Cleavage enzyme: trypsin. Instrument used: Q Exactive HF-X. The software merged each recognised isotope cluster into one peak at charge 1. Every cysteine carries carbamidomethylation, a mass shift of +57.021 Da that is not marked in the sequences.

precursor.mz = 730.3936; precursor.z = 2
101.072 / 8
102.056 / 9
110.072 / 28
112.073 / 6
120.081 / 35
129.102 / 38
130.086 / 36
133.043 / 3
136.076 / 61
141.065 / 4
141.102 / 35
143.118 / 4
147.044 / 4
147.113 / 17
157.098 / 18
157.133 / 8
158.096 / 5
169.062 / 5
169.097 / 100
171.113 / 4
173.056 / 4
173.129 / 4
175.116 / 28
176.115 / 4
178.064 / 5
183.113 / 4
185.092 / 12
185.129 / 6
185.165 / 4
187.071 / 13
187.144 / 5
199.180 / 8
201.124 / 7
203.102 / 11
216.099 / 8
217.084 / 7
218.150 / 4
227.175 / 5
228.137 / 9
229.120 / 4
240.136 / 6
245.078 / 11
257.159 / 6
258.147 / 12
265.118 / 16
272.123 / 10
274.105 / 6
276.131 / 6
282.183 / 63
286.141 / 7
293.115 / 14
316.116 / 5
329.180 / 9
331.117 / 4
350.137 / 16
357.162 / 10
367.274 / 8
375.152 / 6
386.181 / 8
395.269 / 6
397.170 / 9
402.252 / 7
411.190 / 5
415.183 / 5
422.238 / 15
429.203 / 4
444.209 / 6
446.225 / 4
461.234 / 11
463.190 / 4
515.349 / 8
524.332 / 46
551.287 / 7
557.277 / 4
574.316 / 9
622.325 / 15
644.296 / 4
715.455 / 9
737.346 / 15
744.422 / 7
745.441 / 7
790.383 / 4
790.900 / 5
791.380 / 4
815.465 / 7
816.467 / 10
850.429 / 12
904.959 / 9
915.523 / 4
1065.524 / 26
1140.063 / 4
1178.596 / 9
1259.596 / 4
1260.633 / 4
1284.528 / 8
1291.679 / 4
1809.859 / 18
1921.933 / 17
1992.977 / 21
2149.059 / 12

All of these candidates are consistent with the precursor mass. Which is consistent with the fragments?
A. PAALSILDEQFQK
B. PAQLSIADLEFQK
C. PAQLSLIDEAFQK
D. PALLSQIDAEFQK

Option D. Compare the matched b and y ions: 5 for A, 6 for B, 7 for C and 12 for D.

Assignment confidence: 99%
Peak labels: imm Q at 101.072 | imm E at 102.056 | imm F at 120.081 | y(1)-H2O at 129.102 | y(1)-NH3 at 130.086 | a(2) at 141.102 | y(1) at 147.113 | b(2) at 169.097 | y(2)-H2O at 257.159 | y(2)-NH3 at 258.147 | b(3) at 282.183 | internal-DAE at 316.116 | internal-LSQ at 329.180 | a(4) at 367.274 | b(4) at 395.269 | y(3) at 422.238 | internal-SQID at 444.209 | y(4) at 551.287 | y(5) at 622.325 | y(6) at 737.346 | y(7) at 850.429 | y(9) at 1065.524 | y(10) at 1178.596 | y(11) at 1291.679